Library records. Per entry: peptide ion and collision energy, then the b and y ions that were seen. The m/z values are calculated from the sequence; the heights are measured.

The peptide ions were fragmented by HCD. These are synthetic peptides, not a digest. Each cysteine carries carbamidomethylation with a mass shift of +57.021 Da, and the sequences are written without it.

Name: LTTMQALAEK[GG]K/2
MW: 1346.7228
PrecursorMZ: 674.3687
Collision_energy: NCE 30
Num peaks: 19
147.113 17 y1
215.139 30 b2
316.187 19 b3
389.251 46 y2
447.227 5 b4
451.259 5 y7^2
516.779 8 y8^2
518.293 33 y3
567.303 17 y9^2
575.286 6 b5
589.330 70 y4
617.827 18 y10^2
646.323 20 b6
702.414 67 y5
773.452 100 y6
901.510 68 y7
1032.551 49 y8
1133.598 49 y9
1234.646 12 y10

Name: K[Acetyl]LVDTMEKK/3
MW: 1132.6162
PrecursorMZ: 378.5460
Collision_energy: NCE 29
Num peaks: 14
147.113 100 y1
275.208 48 y2
284.197 76 b2
318.673 12 y5^2
376.186 10 y6^2
383.265 42 b3
404.250 61 y3
425.721 29 y7^2
482.263 10 y8^2
498.292 34 b4
535.291 54 y4
636.339 48 y5
751.365 72 y6
850.434 13 y7

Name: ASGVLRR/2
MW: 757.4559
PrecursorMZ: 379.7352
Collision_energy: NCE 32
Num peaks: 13
159.076 21 b2
175.119 100 y1
216.098 4 b3
272.190 4 y4^2
300.701 21 y5^2
315.166 8 b4
331.220 6 y2
344.217 60 y6^2
444.304 21 y3
543.373 2 y4
584.352 29 b6
600.394 15 y5
687.426 12 y6

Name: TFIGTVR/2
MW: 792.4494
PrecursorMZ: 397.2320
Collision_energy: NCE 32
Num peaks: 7
175.119 16 y1
249.123 23 b2
274.187 2 y2
375.235 4 y3
432.257 68 y4
545.341 100 y5
692.409 6 y6

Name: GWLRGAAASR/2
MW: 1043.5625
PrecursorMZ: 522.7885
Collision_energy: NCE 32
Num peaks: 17
175.119 100 y1
244.108 84 b2
262.151 10 y2
333.188 10 y3
344.696 7 y7^2
357.192 7 b3
401.238 10 y8^2
404.225 13 y4
475.262 10 y5
494.278 26 y9^2
513.293 48 b4
532.284 88 y6
641.352 7 b6
712.389 20 b7
783.426 40 b8
801.469 6 y8
870.458 40 b9

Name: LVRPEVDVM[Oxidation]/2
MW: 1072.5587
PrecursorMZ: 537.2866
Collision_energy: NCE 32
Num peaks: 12
166.053 58 y1
213.160 2 b2
265.122 12 y2
369.261 9 b3
380.149 1 y3
405.229 3 b7^2
595.356 10 b5
694.425 7 b6
705.312 1 y6
809.452 100 b7
861.413 3 y7
908.520 28 b8

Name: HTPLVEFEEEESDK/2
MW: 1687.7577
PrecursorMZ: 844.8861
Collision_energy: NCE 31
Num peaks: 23
147.113 6 y1
239.114 100 b2
262.140 6 y2
349.172 10 y3
449.251 2 b4
478.214 7 y4
607.257 8 y5
677.362 1 b6
725.833 7 y12^2
736.300 10 y6
776.357 3 y13^2
824.430 1 b7
865.342 7 y7
953.473 1 b8
1012.411 14 y8
1082.515 1 b9
1141.453 18 y9
1211.558 1 b10
1240.522 13 y10
1353.606 6 y11
1450.658 85 y12
1542.659 2 b13
1551.706 5 y13

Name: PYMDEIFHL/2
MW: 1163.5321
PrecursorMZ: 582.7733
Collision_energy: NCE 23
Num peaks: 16
261.123 58 b2
269.161 20 y2
392.164 11 b3
416.229 13 y3
507.191 11 b4
517.226 47 b8^2
529.313 7 y4
534.247 4 y8^2
636.233 7 b5
658.356 12 y5
749.317 7 b6
773.383 28 y6
896.386 14 b7
904.423 100 y7
1033.445 1 b8
1067.487 43 y8